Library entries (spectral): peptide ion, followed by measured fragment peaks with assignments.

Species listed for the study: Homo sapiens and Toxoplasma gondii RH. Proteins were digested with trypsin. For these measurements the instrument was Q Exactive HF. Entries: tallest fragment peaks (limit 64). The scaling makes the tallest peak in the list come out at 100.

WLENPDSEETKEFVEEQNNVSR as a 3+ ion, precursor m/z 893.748
```
159.092 ... 4.3 [immonium W]
200.144 ... 2.2
255.150 ... 7.8
272.176 ... 14.8 [a2]
283.145 ... 2.9
300.171 ... 5.4 [b2]
412.188 ... 2.4
429.214 ... 4.6 [b3]
474.200 ... 3.6
526.229 ... 3.3 [b4-NH3]
558.204 ... 3.1 [internal PDSEE]
575.254 ... 2.0
589.305 ... 6.0 [y5]
635.306 ... 2.7
637.266 ... 3.7
641.244 ... 3.5
659.257 ... 3.6 [internal PDSEET]
686.308 ... 2.5
689.336 ... 2.6
700.345 ... 2.7
709.865 ... 2.1
717.366 ... 16.3 [y6]
721.315 ... 2.0 [b12-NH3++]
734.370 ... 3.0
739.875 ... 2.4
750.349 ... 2.3
755.308 ... 2.3
774.356 ... 2.8
787.357 ... 6.3
790.381 ... 5.7
798.408 ... 3.7
803.383 ... 4.1
846.407 ... 33.9 [y7]
858.758 ... 7.6
873.793 ... 21.3
880.405 ... 3.2
889.756 ... 14.5
896.445 ... 19.9
913.428 ... 3.2
916.388 ... 6.3
957.440 ... 10.7 [y8-H2O]
962.948 ... 32.7 [y16++]
975.454 ... 76.9 [y8]
1007.972 ... 4.3
1020.477 ... 9.0
1033.454 ... 6.2
1050.977 ... 22.6
1059.989 ... 13.5 [y18-H2O++]
1063.465 ... 6.6
1068.990 ... 100.0 [y18++]
1074.520 ... 66.6 [y9]
1084.504 ... 5.7
1101.519 ... 28.9
1104.485 ... 31.2
1126.004 ... 28.3 [y19++]
1162.510 ... 6.7
1181.549 ... 30.1
1190.537 ... 22.6 [y20++]
1215.077 ... 13.0
1221.584 ... 76.2 [y10]
1260.574 ... 23.2
1350.630 ... 77.3 [y11]
1478.708 ... 40.2
1579.772 ... 29.8 [y13]
```
Chance of being right: 99%

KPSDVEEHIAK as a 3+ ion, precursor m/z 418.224
```
110.072 ... 11.4 [immonium H]
120.081 ... 6.7
129.103 ... 19.3 [y1-H2O]
136.076 ... 9.0
147.113 ... 8.4 [y1]
173.129 ... 6.6
175.119 ... 13.3
187.144 ... 8.3
218.151 ... 9.2 [y2]
244.166 ... 7.7
251.151 ... 5.8
300.119 ... 11.2 [internal PSD]
308.172 ... 7.3
331.214 ... 24.9
338.183 ... 6.3
361.188 ... 6.4
375.525 ... 6.2 [y10+++]
380.194 ... 9.4 [internal EHI]
396.152 ... 8.9 [internal EEH]
397.671 ... 13.1
411.190 ... 6.1 [b4-NH3]
428.213 ... 10.6 [b4]
449.218 ... 8.7
453.209 ... 6.7 [b8-NH3++]
461.717 ... 8.8 [b8++]
466.235 ... 9.1
468.302 ... 15.5
495.224 ... 6.2 [internal VEEH]
509.241 ... 7.5 [internal EEHI]
514.261 ... 7.5 [y9++]
523.253 ... 7.6
527.284 ... 13.7 [b5]
529.288 ... 12.0
551.245 ... 6.4
562.785 ... 14.0 [y10++]
572.798 ... 17.5
597.338 ... 18.9 [y5]
608.302 ... 5.7
610.250 ... 12.0
638.364 ... 37.9
657.263 ... 9.7
669.283 ... 5.8
682.355 ... 42.4
690.359 ... 8.4
697.276 ... 30.8
708.368 ... 13.2 [y6-H2O]
723.329 ... 9.3
726.379 ... 37.2 [y6]
730.378 ... 6.3
735.370 ... 9.1
747.380 ... 10.8
751.445 ... 9.7
766.338 ... 13.8
781.415 ... 22.6
785.369 ... 21.4 [b7]
794.336 ... 37.5
810.364 ... 32.2
813.398 ... 14.2
825.450 ... 23.8 [y7]
878.463 ... 18.8
881.402 ... 15.1
907.415 ... 13.7
940.474 ... 39.3 [y8]
1027.506 ... 100.0 [y9]
```
Chance of being right: 99%

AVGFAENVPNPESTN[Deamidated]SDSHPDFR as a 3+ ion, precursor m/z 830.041
```
175.119 ... 7.5 [y1]
244.166 ... 16.9
276.155 ... 11.2
315.136 ... 8.9
322.187 ... 23.6 [y2]
342.214 ... 8.2
355.199 ... 7.8
388.162 ... 14.0
444.249 ... 19.5
457.247 ... 11.5
485.186 ... 9.0
501.240 ... 12.9
510.302 ... 12.8
515.285 ... 9.1
534.266 ... 39.0 [y4]
542.335 ... 12.2
570.339 ... 19.1
576.276 ... 7.2
578.280 ... 11.4
588.295 ... 7.2
601.263 ... 9.4
618.303 ... 10.9
619.557 ... 7.6
628.365 ... 13.0
648.324 ... 8.0
654.275 ... 10.7
663.326 ... 9.2
670.312 ... 15.3
672.313 ... 9.2
689.347 ... 12.9
694.289 ... 7.7
697.318 ... 8.9
699.400 ... 16.1
717.367 ... 13.3
720.375 ... 8.1
729.361 ... 8.8
731.257 ... 7.6
745.319 ... 72.4 [y13++]
758.356 ... 55.3 [y6]
760.399 ... 11.1
780.419 ... 28.2
812.411 ... 31.5
842.353 ... 17.2 [y15-NH3++]
850.859 ... 45.7 [y15++]
856.479 ... 13.2
865.437 ... 16.5
873.397 ... 19.9 [y7]
945.387 ... 19.6
956.515 ... 13.3
960.414 ... 63.7 [y8]
970.438 ... 16.3
994.481 ... 39.5
1019.497 ... 36.8
1036.481 ... 15.6
1045.502 ... 23.7
1062.508 ... 46.6
1075.447 ... 76.9 [y9]
1092.457 ... 25.4
1116.551 ... 36.1
1161.532 ... 54.3
1166.570 ... 32.9
1176.489 ... 47.1 [y10]
1263.524 ... 36.2 [y11]
1489.622 ... 100.0 [y13]
```
Chance of being right: 99%